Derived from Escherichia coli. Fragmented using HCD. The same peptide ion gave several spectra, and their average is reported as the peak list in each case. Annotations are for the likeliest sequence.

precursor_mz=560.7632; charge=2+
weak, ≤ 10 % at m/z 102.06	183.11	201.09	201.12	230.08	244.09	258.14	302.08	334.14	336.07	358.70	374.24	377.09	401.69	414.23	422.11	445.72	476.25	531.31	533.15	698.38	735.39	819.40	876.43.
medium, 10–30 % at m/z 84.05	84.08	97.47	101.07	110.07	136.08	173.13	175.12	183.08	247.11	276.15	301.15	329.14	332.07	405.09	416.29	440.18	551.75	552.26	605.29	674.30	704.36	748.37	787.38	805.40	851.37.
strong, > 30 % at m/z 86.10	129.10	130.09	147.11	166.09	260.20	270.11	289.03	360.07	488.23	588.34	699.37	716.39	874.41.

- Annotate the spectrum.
  - 84.05: Imm-E-H2O
- 84.08: Imm-K-NH3
- 86.10: Imm-L/I
- 102.06: Imm-E
- 129.10: y1-H2O
- 130.09: y1-NH3
- 147.11: y1
- 183.11: b2-CH4SO
- 247.11: b2
- 258.14: y2-H2O
- 276.15: y2
- 334.14: b3
- 488.23: y4
- 674.30: y6
- 787.38: y7
- 874.41: y8

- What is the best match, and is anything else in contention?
  1. VM[Oxidation]SLGEPDEK (confidence 99%)

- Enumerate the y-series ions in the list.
  y1, y2, y4, y6, y7 and y8.

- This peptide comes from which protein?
  Putative oxidoreductase YgfK (ygfK, Q46811), residues 753 to 762.

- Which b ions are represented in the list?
  b2 and b3.

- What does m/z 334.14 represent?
  Ion b3 is the peak at m/z 334.14: the first 3 residues (VMS), charge 1+.